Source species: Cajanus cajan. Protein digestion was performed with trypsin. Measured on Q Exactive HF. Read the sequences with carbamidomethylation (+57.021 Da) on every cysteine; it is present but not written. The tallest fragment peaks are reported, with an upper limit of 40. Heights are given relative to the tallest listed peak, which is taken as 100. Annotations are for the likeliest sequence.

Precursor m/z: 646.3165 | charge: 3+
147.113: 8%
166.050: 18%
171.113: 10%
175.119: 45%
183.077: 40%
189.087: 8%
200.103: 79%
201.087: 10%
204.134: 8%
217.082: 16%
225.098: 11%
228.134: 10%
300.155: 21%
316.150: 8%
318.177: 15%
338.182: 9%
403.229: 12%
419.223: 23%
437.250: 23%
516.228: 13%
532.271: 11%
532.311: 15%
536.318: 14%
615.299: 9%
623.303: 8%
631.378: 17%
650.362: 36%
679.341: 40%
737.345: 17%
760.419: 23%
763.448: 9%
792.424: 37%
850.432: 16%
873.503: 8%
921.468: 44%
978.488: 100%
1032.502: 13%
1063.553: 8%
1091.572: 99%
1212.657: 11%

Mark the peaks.
147.113 is y1 +K, 623.303 is y5, 737.345 is y6 +N, 850.432 is y7 +L, 921.468 is y8 +A, 217.082 is b2 +TD, 316.150 is b3 +V, 516.228 is b5 +AE, 615.299 is b6 +V, 1032.502 is y9-NH3, 189.087 is a2

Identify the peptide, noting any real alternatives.
TDVAEVCIQALNFEEAK
How sure: very strong, 99%
Probably mixed in: AQLGEIFELDR, 2+, precursor 645.84. Ions: 175.119 is y1, 200.103 is b2, 403.229 is y3, 532.271 is y4, 679.341 is y5, 792.424 is y6, 978.488 is y8, 1091.572 is y9